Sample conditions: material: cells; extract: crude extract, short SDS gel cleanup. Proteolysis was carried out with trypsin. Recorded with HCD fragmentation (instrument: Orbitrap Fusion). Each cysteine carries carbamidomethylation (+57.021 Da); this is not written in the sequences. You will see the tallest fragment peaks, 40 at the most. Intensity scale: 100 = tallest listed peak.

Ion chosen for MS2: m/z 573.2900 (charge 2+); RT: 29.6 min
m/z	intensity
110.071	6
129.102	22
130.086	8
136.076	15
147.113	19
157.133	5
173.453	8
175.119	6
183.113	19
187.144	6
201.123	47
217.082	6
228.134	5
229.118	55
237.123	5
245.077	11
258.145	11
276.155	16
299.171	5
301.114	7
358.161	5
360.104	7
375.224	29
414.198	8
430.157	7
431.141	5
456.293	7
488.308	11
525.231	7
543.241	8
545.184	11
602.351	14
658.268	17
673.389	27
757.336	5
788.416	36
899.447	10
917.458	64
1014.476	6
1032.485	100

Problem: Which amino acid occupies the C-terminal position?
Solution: K, that is, lysine.

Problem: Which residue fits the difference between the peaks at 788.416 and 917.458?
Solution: Peak-to-peak difference 129.042; matches glutamate (E), residue mass 129.043.

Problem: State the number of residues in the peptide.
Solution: 10 amino acid residues.

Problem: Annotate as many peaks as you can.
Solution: y1+ at 147.113, y2+ at 276.155, y3+ at 375.224, y4+ at 488.308, y5+ at 602.351, y6+ at 673.389, y7+ at 788.416, y8+ at 917.458, y9+ at 1032.485, b2+ at 229.118, b3+ at 358.161, b6+ at 658.268, y1-H2O+ at 129.102, y1-NH3+ at 130.086, y2-H2O+ at 258.145, y8-H2O+ at 899.447, y9-H2O+ at 1014.476, a2+ at 201.123, int DE-CO at 217.082, int NI at 228.134, int DE at 245.077, int ANI at 299.171, int DAN at 301.114, int DED at 360.104, int DANI at 414.198, int EDAN at 430.157, int DEDA at 431.141

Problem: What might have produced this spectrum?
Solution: IDEDANIVEK
Probability: 99%
Could also be: none found

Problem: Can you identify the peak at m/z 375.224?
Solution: m/z 375.224: y3+, the last 3 residues (VEK), charge 1+.

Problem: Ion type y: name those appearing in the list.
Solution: y1, y2, y3, y4, y5, y6, y7, y8 and y9.

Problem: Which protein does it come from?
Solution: CRISPR-associated protein (SMUL_1141, A0AA86AMB6, Sulfurospirillum multivorans), residues 37 to 46.